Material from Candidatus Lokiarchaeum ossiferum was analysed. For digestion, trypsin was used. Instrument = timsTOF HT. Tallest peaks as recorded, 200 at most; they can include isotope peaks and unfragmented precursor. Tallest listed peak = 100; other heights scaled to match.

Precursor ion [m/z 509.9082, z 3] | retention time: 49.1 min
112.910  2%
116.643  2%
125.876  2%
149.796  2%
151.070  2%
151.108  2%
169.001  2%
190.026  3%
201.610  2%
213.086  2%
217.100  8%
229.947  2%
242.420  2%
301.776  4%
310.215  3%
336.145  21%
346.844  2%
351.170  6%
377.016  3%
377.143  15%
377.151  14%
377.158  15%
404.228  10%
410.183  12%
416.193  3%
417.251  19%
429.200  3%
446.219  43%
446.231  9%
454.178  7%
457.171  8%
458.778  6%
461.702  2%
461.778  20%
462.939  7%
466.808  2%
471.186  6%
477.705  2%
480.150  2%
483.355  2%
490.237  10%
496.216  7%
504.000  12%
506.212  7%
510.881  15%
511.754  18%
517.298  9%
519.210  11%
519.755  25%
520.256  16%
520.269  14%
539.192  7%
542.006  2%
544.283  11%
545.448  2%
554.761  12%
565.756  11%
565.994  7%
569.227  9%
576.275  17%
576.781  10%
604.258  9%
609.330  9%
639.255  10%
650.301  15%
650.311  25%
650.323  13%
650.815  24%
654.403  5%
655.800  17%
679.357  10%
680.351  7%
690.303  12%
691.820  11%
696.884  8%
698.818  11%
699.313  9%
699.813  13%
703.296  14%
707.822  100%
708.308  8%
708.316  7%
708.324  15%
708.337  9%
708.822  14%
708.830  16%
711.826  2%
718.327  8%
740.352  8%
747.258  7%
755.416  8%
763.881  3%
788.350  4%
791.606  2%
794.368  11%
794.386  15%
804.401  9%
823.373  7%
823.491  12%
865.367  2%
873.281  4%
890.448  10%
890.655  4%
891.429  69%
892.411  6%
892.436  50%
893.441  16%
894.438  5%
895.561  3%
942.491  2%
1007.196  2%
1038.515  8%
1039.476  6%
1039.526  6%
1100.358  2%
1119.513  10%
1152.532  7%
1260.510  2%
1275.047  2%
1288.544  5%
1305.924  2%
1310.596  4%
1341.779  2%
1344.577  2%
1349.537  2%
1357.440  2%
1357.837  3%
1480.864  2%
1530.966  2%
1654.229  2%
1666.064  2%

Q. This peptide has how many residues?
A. Residues: 12.

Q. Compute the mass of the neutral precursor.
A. By the relation M = (m/z − 1.00728) × 3, M is 1526.703 Da.

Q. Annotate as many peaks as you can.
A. y3 = 417.25, y5 = 679.36, y6 = 794.39, y7 = 891.43, y7²⁺ = 446.22, y8 = 1038.52, y8²⁺ = 519.76, y9 = 1152.53, y10²⁺ = 650.31, y11²⁺ = 707.82, b4 = 490.24, y11-H2O²⁺ = 698.82, DFN internal = 377.14, y8²⁺ iso1 = 520.26, y10²⁺ iso1 = 650.82, y11²⁺ iso1 = 708.32, y11²⁺ iso2 = 708.82, y11²⁺ iso2 = 708.83, y7 iso1 = 892.44, y7 iso2 = 893.44, y7 iso3 = 894.44, y8 iso1 = 1039.53

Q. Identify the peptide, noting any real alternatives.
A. IDFNFPDFDRNK
Match confidence: 99%